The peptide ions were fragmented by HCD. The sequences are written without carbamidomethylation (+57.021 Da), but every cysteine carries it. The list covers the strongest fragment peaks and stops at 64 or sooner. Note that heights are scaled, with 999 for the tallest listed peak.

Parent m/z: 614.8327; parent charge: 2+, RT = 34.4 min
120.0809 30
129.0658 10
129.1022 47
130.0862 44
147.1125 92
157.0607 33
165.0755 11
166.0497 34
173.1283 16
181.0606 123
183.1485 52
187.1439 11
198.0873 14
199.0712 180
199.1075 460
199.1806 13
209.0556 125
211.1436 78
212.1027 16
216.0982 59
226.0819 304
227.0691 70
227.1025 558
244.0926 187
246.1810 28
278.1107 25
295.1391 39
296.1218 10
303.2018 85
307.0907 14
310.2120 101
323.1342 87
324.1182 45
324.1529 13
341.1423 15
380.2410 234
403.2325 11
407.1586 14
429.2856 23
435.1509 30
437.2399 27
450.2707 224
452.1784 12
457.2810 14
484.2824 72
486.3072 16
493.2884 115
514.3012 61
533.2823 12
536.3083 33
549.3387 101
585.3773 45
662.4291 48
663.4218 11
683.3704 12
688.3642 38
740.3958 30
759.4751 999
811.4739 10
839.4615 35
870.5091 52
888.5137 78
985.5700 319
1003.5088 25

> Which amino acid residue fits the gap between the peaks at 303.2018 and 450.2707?
The gap equals 147.0689 and corresponds to phenylalanine (F), which has a residue mass of 147.0684.

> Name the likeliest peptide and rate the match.
ENPEPLVFGVK (0.99)

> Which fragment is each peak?
y7 759.4751, int. PE 227.1025, int. PE-CO 199.1075, y9 985.5700, b2-H2O 226.0819, y7 2+ 380.2410, y4 450.2707, b2 244.0926, y9 2+ 493.2884, y5 549.3387, int. PLV 310.2120, y1 147.1125, b3-H2O 323.1342, y3 303.2018, int. PL 211.1436, y8 888.5137, y9-H2O 2+ 484.2824, b2-NH3 227.0691, int. PLVFG 514.3012, a2 216.0982, y8-H2O 870.5091, int. PL-CO 183.1485, y6 662.4291, y1-H2O 129.1022, b3-NH3 324.1182, y1-NH3 130.0862, int. PEPLV 536.3083, immonium F 120.0809, y2 246.1810, int. PEPL 437.2399, int. NP 212.1027, b3 341.1423, int. PLVF 457.2810, int. PEP 324.1529, int. PEPLVF 683.3704, b4-H2O 452.1784, int. VFGV 403.2325

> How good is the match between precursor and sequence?
Calc. m/z 614.8322, error +0.7 ppm.

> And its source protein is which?
Cadherin-17 (CDH17, Q12864), residues 534 to 544.

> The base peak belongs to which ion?
m/z 759.4751 is assigned as y7, that is, the last 7 residues (PLVFGVK), charge 1+.